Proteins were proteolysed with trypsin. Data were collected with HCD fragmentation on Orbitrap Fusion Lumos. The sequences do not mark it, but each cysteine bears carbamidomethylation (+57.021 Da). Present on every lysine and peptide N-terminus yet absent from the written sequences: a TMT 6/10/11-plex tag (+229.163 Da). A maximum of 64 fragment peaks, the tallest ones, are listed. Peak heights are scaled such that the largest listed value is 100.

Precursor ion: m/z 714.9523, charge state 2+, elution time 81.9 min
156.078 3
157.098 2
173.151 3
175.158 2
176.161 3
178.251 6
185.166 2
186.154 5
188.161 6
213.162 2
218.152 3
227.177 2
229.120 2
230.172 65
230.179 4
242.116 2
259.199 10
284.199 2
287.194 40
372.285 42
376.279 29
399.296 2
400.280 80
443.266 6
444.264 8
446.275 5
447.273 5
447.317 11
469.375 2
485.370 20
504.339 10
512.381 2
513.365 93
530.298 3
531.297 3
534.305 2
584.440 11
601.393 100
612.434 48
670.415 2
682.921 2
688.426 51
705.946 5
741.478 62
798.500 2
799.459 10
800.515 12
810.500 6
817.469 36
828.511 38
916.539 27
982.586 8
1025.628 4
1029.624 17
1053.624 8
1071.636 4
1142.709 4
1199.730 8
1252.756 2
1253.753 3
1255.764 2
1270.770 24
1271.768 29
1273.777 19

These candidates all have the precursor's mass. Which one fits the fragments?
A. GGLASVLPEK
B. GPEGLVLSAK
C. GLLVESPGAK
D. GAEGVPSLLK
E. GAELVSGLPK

Option C. Matches (b and y ions) = 4 for A, 6 for B, 17 for C, 4 for D and 4 for E.

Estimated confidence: 0.99
Peak identities: [(601.393, "y4"), (513.365, "b3"), (400.280, "b2"), (230.172, "intact tag"), (741.478, "b5"), (688.426, "y5"), (612.434, "b4"), (372.285, "a2"), (287.194, "b1"), (828.511, "b6"), (817.469, "y6"), (376.279, "y1"), (916.539, "y7"), (485.370, "a3"), (1029.624, "y8"), (800.515, "a6"), (447.317, "y2"), (584.440, "a4"), (504.339, "y3"), (799.459, "y6-H2O"), (259.199, "a1"), (1053.624, "b9"), (982.586, "b8"), (810.500, "b6-H2O"), (705.946, "prec-H2O^2"), (1025.628, "a9"), (1142.709, "y9"), (670.415, "y5-H2O"), (227.177, "internal-LL"), (213.162, "internal-LV"), (185.166, "internal-LV-CO"), (242.116, "internal-SPG"), (229.120, "internal-VE")]